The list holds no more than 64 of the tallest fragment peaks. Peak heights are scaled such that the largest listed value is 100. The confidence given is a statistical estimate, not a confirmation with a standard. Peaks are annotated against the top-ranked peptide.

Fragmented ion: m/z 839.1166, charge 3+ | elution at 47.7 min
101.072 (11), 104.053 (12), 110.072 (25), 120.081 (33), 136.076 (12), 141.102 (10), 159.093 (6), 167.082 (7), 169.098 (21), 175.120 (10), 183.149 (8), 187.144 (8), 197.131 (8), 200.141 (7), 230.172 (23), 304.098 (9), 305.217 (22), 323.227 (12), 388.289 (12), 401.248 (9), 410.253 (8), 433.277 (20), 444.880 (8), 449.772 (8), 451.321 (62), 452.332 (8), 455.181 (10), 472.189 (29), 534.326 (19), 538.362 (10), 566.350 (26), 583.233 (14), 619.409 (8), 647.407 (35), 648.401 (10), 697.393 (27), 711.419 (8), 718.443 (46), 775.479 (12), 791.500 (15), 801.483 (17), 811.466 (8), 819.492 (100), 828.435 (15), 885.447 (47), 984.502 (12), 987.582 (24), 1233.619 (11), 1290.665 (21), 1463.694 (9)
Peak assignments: {"451.321": "y1", "566.350": "y2", "697.393": "y3", "828.435": "y4", "885.447": "y5", "984.502": "y6", "433.277": "b1", "534.326": "b2", "647.407": "b3", "718.443": "b4", "819.492": "b5", "987.582": "b7", "1290.665": "b10", "801.483": "b5-H2O", "619.409": "a3", "791.500": "a5", "141.102": "internal PA-CO", "169.098": "internal PA", "304.098": "internal MGD", "472.189": "internal PAMGD", "101.072": "imm. Q", "104.053": "imm. M", "305.217": "tag ion"}
Ranking:
1. (tmtpro)-QTLATPAMGDIQVGMMDK(tmtpro) | 99%
Modifications: a TMTpro tag on the N-terminus and a TMTpro tag on K18
Monoisotopic mass: 2514.3141 Da
Precursor mass error: +5.5 ppm
Explained intensity: 67%
Residues the ladder does not order: P6-A7, M8-D10, I11-Q12

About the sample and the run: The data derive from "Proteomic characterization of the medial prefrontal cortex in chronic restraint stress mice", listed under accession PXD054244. The analysed material came from Mus musculus. Sample conditions: material: medial prefrontal cortex. Cleaved with trypsin. Spectra were acquired on Orbitrap Fusion Lumos.